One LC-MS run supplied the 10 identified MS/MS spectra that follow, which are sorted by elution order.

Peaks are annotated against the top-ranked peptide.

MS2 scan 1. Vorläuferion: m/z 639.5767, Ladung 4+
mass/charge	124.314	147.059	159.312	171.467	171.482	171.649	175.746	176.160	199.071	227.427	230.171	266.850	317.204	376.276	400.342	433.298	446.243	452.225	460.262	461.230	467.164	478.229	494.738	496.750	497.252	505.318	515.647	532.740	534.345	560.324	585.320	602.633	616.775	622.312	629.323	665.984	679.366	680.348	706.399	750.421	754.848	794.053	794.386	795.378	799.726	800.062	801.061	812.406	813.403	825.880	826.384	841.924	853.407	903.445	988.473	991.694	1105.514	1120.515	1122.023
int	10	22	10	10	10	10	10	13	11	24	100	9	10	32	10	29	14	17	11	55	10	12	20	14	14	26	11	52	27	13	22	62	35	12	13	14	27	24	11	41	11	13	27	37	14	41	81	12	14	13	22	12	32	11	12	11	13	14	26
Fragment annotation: 376.276 [y1], 433.298 [y2], 534.345 [y3], 750.421 [y5], 841.924 [y11 2+], 317.204 [b1], 446.243 [b2], 988.473 [b6], 494.738 [b6 2+], 616.775 [b8 2+], 903.445 [b11 2+], 602.633 [b11 3+], 585.320 [b3-NH3], 230.171 [tag ion]
Top hit: [+229.1629]-SERPC[+71.0371]DEDK[+229.1629]TDSETGK[+229.1629]
Certainty: very likely
Not ruled out: none
Taxon: Homo sapiens

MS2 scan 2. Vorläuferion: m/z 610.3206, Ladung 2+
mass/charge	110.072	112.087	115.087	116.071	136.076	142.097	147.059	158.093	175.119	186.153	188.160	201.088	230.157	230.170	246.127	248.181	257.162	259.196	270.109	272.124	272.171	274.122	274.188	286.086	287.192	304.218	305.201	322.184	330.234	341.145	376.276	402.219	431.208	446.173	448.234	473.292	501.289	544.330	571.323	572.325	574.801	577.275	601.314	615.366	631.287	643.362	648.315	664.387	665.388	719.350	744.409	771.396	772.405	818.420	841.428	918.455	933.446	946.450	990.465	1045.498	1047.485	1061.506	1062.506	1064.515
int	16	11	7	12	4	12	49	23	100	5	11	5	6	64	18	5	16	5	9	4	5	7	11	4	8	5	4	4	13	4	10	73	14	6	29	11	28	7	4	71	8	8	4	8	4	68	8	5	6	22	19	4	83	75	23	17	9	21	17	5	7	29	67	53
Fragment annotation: 175.119 [y1], 274.188 [y2], 448.234 [y3], 577.275 [y4], 648.315 [y5], 719.350 [y6], 818.420 [y7], 933.446 [y8], 287.192 [b1], 402.219 [b2], 501.289 [b3], 572.325 [b4], 643.362 [b5], 772.405 [b6], 946.450 [b7], 158.093 [y1-NH3], 257.162 [y2-NH3], 431.208 [y3-NH3], 631.287 [y5-NH3], 259.196 [a1], 473.292 [a3], 544.330 [a4], 615.366 [a5], 744.409 [a6], 918.455 [a7], 601.314 [parent-H2O 2+], 201.088 [AE internal], 246.127 [C[+71.0371]V-CO internal], 272.124 [AAE internal], 274.122 [C[+71.0371]V internal], 446.173 [AAEC[+71.0371] internal], 112.087 [Imm-R-NH3], 230.170 [tag ion]
Top hit: [+229.1629]-GDVAAEC[+71.0371]VR
Certainty: very likely
Not ruled out: none
Taxon: Homo sapiens

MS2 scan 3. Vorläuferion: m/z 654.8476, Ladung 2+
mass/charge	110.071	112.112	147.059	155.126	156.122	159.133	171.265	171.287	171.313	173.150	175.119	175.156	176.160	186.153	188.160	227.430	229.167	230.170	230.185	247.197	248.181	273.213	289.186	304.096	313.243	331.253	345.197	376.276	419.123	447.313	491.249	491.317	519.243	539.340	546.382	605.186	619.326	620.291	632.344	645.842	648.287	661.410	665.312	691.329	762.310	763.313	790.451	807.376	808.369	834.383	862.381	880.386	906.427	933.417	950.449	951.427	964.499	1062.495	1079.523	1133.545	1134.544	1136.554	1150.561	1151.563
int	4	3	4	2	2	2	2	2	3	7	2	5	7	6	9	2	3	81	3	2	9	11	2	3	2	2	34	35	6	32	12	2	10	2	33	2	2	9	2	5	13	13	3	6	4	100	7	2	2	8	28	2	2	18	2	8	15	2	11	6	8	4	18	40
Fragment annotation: 376.276 [y1], 447.313 [y2], 546.382 [y3], 661.410 [y4], 790.451 [y5], 964.499 [y6], 345.197 [b1], 519.243 [b2], 648.287 [b3], 763.313 [b4], 862.381 [b5], 933.417 [b6], 491.249 [a2], 620.291 [a3], 834.383 [a5], 645.842 [parent-H2O 2+], 304.096 [C[+71.0371]E internal], 419.123 [C[+71.0371]ED internal], 230.170 [tag ion]
Top hit: [+229.1629]-DC[+71.0371]EDVAK[+229.1629]
Certainty: very likely
Not ruled out: none
Taxon: Homo sapiens

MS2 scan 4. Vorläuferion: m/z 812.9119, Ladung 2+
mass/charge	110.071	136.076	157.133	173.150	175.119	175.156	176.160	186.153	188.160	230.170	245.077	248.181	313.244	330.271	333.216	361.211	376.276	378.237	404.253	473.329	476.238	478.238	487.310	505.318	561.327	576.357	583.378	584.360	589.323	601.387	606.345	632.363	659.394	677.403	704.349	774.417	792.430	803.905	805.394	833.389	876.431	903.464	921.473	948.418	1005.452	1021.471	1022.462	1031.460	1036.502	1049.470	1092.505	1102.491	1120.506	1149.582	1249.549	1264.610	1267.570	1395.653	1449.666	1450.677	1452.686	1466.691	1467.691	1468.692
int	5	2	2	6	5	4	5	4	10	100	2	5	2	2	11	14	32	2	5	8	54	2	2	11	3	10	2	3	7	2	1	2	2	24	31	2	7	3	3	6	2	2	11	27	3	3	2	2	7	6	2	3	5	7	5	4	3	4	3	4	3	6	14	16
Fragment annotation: 376.276 [y1], 505.318 [y2], 576.357 [y3], 677.403 [y4], 792.430 [y5], 921.473 [y6], 1036.502 [y7], 1149.582 [y8], 1264.610 [y9], 361.211 [b1], 476.238 [b2], 589.323 [b3], 704.349 [b4], 833.389 [b5], 948.418 [b6], 1049.470 [b7], 1120.506 [b8], 1249.549 [b9], 487.310 [y2-H2O], 659.394 [y4-H2O], 774.417 [y5-H2O], 903.464 [y6-H2O], 1031.460 [b7-H2O], 1102.491 [b8-H2O], 333.216 [a1], 561.327 [a3], 805.394 [a5], 1021.471 [a7], 1092.505 [a8], 803.905 [parent-H2O 2+], 245.077 [DE internal], 230.170 [tag ion]
Top hit: (+229.16)-MDLDEDTAEK(+229.16)
Certainty: near certain
Not ruled out: none
Backbone bonds with an ion: 9 of 9
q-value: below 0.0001
Taxon: Homo sapiens

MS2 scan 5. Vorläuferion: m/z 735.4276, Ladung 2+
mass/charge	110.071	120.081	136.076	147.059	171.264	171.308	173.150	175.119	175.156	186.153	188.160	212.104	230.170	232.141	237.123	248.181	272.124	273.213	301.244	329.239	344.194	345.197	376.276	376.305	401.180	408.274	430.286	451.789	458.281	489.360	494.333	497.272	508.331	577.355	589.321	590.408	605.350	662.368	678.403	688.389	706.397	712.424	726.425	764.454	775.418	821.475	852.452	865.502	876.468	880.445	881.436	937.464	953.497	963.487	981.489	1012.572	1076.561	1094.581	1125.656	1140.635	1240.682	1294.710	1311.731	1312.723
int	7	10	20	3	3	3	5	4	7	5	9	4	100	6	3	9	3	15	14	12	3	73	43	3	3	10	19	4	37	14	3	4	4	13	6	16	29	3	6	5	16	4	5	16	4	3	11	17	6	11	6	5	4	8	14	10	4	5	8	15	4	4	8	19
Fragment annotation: 376.276 [y1], 489.360 [y2], 590.408 [y3], 764.454 [y4], 865.502 [y5], 1012.572 [y6], 1125.656 [y7], 345.197 [b1], 458.281 [b2], 605.350 [b3], 706.397 [b4], 880.445 [b5], 981.489 [b6], 1094.581 [b7], 688.389 [b4-H2O], 963.487 [b6-H2O], 1076.561 [b7-H2O], 430.286 [a2], 577.355 [a3], 678.403 [a4], 852.452 [a5], 953.497 [a6], 726.425 [parent-H2O 2+], 120.081 [Imm-F], 230.170 [tag ion]
Top hit: [+229.1629]-DLFTC[+71.0371]TIK[+229.1629]
Certainty: very likely
Not ruled out: none
Taxon: Homo sapiens

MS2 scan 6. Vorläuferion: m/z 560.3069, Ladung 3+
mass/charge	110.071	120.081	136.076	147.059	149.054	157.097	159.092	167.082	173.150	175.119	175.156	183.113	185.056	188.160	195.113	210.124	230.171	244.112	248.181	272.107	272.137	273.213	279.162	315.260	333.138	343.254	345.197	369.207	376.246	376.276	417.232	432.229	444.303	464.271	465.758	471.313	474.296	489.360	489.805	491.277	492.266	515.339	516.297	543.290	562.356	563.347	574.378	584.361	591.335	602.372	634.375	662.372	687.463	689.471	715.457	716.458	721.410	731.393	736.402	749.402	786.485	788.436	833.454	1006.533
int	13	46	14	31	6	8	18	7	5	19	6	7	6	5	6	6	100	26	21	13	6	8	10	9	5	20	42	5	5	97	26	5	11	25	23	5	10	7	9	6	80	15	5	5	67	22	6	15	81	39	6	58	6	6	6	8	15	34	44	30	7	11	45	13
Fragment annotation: 376.276 [y1], 562.356 [y2], 736.402 [y3], 833.454 [y4], 417.232 [y4 2+], 465.758 [y5 2+], 345.197 [b1], 492.266 [b2], 591.335 [b3], 662.372 [b4], 749.402 [b5], 731.393 [b5-H2O], 464.271 [a2], 634.375 [a4], 721.410 [a5], 195.113 [PP internal], 244.112 [PC[+71.0371]-CO internal], 272.107 [PC[+71.0371] internal], 120.081 [Imm-F], 159.092 [Imm-W], 230.171 [tag ion]
Top hit: [+229.1629]-DFVASPPC[+71.0371]WK[+229.1629]
Certainty: very likely
Not ruled out: none
Taxon: Homo sapiens

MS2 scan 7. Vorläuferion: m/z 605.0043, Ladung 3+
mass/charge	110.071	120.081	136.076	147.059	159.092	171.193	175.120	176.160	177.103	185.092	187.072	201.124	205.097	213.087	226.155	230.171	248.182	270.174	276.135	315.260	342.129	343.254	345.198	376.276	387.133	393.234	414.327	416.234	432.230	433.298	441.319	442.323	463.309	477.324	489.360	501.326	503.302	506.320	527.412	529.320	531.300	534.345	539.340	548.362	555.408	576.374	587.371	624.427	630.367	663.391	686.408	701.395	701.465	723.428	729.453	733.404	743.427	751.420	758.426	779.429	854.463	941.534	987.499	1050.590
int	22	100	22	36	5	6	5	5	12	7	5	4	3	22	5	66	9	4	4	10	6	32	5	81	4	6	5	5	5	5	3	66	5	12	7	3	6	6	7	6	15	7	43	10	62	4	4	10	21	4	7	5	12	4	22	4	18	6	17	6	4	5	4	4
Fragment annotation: 376.276 [y1], 539.340 [y2], 270.174 [y2 2+], 686.408 [y3], 743.427 [y4], 987.499 [y6], 343.254 [b1], 442.323 [b2], 555.408 [b3], 729.453 [b4], 941.534 [b6], 854.463 [y5-H2O], 315.260 [a1], 414.327 [a2], 527.412 [a3], 177.103 [GF-CO internal], 185.092 [PD-CO internal], 187.072 [EG internal], 205.097 [GF internal], 213.087 [PD internal], 342.129 [PDE internal], 387.133 [C[+71.0371]PD internal], 120.081 [Imm-F], 136.076 [Imm-Y], 230.171 [tag ion]
Top hit: [+229.1629]-LVIC[+71.0371]PDEGFYK[+229.1629]
Certainty: very likely
Not ruled out: none
Taxon: Homo sapiens

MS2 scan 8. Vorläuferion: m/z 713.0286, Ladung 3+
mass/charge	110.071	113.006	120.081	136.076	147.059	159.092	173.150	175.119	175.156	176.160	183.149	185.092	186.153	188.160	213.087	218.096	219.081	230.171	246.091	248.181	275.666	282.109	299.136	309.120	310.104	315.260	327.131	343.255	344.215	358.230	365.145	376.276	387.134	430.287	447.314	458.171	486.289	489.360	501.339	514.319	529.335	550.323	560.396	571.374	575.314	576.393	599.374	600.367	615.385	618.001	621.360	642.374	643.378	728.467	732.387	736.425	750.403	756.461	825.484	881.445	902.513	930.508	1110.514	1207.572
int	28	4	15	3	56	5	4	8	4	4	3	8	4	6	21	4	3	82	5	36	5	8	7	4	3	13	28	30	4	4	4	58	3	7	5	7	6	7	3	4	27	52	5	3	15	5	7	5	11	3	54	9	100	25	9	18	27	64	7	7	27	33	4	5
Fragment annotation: 376.276 [y1], 550.323 [y2], 275.666 [y2 2+], 621.360 [y3], 750.403 [y4], 881.445 [y5], 1110.514 [y7], 1207.572 [y8], 343.255 [b1], 529.335 [b2], 643.378 [b3], 756.461 [b4], 930.508 [b5], 732.387 [y4-H2O], 315.260 [a1], 501.339 [a2], 615.385 [a3], 728.467 [a4], 902.513 [a5], 185.092 [PD-CO internal], 213.087 [PD internal], 218.096 [NM-CO internal], 246.091 [NM internal], 327.131 [PDN internal], 387.134 [C[+71.0371]PD internal], 458.171 [PDNM internal], 159.092 [Imm-W], 230.171 [tag ion]
Top hit: [+229.1629]-LWNLC[+71.0371]PDNMEAC[+71.0371]K[+229.1629]
Certainty: very likely
Not ruled out: none
Taxon: Homo sapiens

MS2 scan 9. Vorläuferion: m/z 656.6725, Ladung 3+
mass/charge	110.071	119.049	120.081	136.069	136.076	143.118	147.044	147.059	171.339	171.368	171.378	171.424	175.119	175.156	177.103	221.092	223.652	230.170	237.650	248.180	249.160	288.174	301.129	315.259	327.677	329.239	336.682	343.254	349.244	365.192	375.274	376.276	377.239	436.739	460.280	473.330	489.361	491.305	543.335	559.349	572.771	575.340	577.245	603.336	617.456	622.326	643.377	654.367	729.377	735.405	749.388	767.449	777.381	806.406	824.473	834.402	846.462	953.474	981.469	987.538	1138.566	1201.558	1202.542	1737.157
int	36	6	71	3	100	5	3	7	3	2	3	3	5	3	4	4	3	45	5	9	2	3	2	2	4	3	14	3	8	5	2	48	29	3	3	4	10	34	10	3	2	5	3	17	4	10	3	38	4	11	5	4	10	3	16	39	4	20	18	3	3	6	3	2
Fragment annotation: 376.276 [y1], 491.305 [y2], 654.367 [y3], 767.449 [y4], 824.473 [y5], 987.538 [y6], 377.239 [b1], 603.336 [b3], 777.381 [b4], 834.402 [b5], 981.469 [b6], 1201.558 [b8], 349.244 [a1], 575.340 [a3], 749.388 [a4], 806.406 [a5], 953.474 [a6], 221.092 [YG internal], 120.081 [Imm-F], 136.076 [Imm-Y], 230.170 [tag ion]
Top hit: [+229.1629]-FPEC[+71.0371]GFYGLYDK[+229.1629]
Certainty: very likely
Not ruled out: none
Taxon: Homo sapiens

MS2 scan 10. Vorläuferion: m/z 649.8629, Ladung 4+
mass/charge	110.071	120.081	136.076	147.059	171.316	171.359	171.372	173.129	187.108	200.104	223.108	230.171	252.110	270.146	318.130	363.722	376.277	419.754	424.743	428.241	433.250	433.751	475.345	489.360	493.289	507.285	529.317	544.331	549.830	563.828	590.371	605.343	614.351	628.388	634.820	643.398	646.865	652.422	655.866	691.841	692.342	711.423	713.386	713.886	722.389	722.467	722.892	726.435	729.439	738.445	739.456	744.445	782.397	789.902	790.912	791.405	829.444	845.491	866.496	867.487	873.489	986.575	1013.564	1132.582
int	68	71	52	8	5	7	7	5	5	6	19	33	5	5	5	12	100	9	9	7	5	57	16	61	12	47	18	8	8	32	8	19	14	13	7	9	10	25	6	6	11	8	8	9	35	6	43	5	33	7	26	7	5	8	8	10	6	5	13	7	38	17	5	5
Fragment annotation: 376.277 [y1], 489.360 [y2], 652.422 [y3], 739.456 [y4], 529.317 [b3], 628.388 [b4], 729.439 [b5], 866.496 [b6], 433.751 [b6 2+], 1013.564 [b7], 507.285 [b7 2+], 563.828 [b8 2+], 614.351 [b9 2+], 722.389 [b11 2+], 829.444 [b13 2+], 711.423 [b5-H2O], 424.743 [b6-H2O 2+], 605.343 [b9-H2O 2+], 655.866 [b10-H2O 2+], 713.386 [b11-H2O 2+], 318.130 [TTD internal], 110.071 [Imm-H], 120.081 [Imm-F], 136.076 [Imm-Y], 230.171 [tag ion], 713.886 [b11-H2O 2+ isotope], 722.892 [b11 2+ isotope]
Top hit: (+229.16)-GELVTHFLTTDVDSLSYLK(+229.16)
Certainty: near certain
Not ruled out: none
Backbone bonds with an ion: 13 of 18
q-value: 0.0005
Taxon: Homo sapiens

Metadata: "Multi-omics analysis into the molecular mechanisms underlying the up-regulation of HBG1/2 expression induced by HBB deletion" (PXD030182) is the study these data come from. The origin of the sample is Homo sapiens. The study asks how homozygous knockout of HBB in the human erythroid progenitor cell line HUDEP2 leads to up-regulation of HBG1/2 (fetal globin). Wild-type and HBB-knockout cells (three biological replicates each) were compared by ATAC-seq, RNA-seq, TMT-labelled proteomics and TiO2-enriched phosphoproteomics. Recorded for this sample: strain: HUDEP2; material: cells; mixed conditions: wild type and HBB knockout. Protease: trypsin. Mass spectrometer: LTQ Orbitrap. Fragmentation method: HCD.